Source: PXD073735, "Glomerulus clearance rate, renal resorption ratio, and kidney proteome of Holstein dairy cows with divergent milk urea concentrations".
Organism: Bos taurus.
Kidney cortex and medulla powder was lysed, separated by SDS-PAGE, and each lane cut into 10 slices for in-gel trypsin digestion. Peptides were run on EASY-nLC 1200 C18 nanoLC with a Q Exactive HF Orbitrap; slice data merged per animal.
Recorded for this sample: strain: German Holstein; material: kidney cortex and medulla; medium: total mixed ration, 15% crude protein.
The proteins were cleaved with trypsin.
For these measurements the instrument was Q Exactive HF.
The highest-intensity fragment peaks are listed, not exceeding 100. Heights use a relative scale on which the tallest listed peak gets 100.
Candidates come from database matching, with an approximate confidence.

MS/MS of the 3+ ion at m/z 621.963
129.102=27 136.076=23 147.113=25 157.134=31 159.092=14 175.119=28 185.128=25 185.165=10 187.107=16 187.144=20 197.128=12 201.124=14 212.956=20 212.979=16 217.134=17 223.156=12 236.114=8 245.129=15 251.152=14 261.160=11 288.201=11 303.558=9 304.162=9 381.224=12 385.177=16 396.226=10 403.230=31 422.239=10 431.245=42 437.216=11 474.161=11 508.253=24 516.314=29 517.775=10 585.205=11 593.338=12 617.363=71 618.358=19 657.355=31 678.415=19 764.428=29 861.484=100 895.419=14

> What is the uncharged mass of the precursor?
M = (m/z − 1.00728) × 3 = 1862.867 Da.

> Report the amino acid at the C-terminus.
R (arginine).

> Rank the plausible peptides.
ALEDGWDSEPFTLVER
Confidence: 99%

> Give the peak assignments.
a2 157.13 | immonium W 159.09 | y1 175.12 | b2 185.13 | internal PF-CO 217.13 | internal PF 245.13 | y2 304.16 | y3 403.23 | y7-H2O²⁺ 422.24 | y7²⁺ 431.25 | internal DGWD 474.16 | y4 516.31 | y5 617.36 | y6 764.43 | y7 861.48

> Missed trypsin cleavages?
No missed sites.

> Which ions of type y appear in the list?
y1, y2, y3, y4, y5, y6 and y7.

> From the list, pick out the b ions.
b2.